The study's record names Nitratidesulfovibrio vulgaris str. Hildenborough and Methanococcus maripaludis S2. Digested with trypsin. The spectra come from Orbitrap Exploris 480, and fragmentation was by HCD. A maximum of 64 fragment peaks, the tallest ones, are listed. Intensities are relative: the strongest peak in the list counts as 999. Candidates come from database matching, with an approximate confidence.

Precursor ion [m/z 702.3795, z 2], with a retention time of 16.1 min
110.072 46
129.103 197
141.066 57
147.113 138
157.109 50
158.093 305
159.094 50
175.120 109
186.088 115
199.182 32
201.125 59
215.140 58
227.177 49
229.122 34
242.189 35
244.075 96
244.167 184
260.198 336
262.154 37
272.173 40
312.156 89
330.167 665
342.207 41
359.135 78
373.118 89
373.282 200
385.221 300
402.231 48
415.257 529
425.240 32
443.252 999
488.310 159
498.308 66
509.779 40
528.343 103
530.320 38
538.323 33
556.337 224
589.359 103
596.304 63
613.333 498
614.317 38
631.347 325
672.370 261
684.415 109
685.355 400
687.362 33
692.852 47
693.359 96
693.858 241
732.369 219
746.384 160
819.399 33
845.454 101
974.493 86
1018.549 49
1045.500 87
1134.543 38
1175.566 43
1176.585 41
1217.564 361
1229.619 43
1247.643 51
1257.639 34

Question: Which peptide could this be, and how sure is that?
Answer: RIYSPDSPELAR, 90%

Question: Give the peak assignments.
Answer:
- y1-H2O, 157.109
- y1-NH3, 158.093
- y1, 175.120
- y6, 672.370
- precursor-H2O++, 693.359
- precursor-NH3++, 693.858
- b6, 732.369
- b7, 819.399
- b9, 1045.500
- y10, 1134.543
- b11, 1229.619
- y11, 1247.643

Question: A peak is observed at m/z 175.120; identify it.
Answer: m/z 175.120 is due to y1, that is, the last residue (R), charge 1+.

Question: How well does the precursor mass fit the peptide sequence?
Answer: That is an error of +17.1 ppm, since the calculated m/z is 702.3675.